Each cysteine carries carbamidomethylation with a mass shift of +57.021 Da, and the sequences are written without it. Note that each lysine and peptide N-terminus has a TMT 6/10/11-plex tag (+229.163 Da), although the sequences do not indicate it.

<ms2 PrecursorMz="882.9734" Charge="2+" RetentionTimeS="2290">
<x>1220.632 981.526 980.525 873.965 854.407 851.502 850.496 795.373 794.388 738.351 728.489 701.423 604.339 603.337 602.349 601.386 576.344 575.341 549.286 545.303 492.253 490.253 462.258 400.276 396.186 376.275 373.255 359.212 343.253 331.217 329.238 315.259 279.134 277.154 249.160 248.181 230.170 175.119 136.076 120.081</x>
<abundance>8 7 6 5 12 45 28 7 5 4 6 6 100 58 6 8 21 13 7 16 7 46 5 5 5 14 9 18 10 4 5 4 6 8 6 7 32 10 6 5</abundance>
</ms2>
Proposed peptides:
1. LTGEFQTVDGDVVR	90%
PTMs: only the fixed ones; Molecular formula: C74[13C]4H126N19[15N]O26; Explained intensity: 17%; Cleavages seen: 4 of 13
Matched peaks:
mz,ion
120.081,imm(F)
175.119,y1
230.170,whole tag
315.259,a1
343.253,b1
373.255,y3
545.303,y5
873.965,precursor-H2O++
1220.632,b9

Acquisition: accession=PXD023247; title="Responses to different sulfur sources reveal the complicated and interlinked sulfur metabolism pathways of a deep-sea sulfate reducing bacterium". Sample origin: Oceanidesulfovibrio marinus. Cells lysed by sonication in 8 M urea; reduced, alkylated, trypsin digested; TMT labelled, pooled; high-pH reverse-phase fractionation; nanoLC-MS/MS on Q Exactive Plus, NSI positive mode, data-dependent acquisition. Sample details: run type: fraction series; strain: CS1; material: cells. Digested with trypsin. MS2 spectra: HCD, acquired on Q Exactive Plus.